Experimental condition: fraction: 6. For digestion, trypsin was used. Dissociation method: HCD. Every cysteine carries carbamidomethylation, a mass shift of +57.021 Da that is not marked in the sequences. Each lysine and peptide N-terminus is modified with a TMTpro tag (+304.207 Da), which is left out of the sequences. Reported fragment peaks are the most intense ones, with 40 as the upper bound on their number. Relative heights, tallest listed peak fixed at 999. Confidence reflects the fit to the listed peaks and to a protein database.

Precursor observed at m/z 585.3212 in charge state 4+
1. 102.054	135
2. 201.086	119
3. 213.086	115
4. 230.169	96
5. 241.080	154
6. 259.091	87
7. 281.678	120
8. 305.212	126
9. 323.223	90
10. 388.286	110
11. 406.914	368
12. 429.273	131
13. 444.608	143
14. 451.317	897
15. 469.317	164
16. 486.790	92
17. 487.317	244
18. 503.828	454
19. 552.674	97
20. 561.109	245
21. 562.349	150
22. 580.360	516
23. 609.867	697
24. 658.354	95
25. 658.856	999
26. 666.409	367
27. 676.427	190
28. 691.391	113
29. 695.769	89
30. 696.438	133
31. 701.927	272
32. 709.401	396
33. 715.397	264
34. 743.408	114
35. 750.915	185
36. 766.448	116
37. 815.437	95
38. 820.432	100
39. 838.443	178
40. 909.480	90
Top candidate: SLKS(ph)PDLAEEEK
Assignment confidence: strong
Alternative assignments: S(ph)LKSPDLAEEEK - very weak
Too few site-determining ions to place the modification firmly.
Mods: phosphorylation on S4; Theoretical neutral mass: 2337.2650 Da; Matched intensity: 78%; Cleavages seen: 7 of 11; Neutral mass: 2337.256 Da; Order not shown by the fragments: S1-K3, S4-D6
Identified fragments (top candidate): 658.86 = b6 2+; 451.32 = y1; 609.87 = b6-H3PO4 2+; 580.36 = y2; 503.83 = b4-H3PO4 2+; 709.40 = y3; 666.41 = b7-H3PO4 2+; 701.93 = b8-H3PO4 2+; 715.40 = b7 2+; 487.32 = b2-H2O; 750.92 = b8 2+; 838.44 = y4; 469.32 = b3 2+; 241.08 = EE-H2O internal; 562.35 = y2-H2O; 102.05 = immonium E; 305.21 = whole tag; 281.68 = y2-H2O 2+; 201.09 = AE internal; 766.45 = b9-H3PO4 2+; 213.09 = PD internal; 691.39 = y3-H2O; 820.43 = y4-H2O; 815.44 = b9 2+; 909.48 = y5; 259.09 = EE internal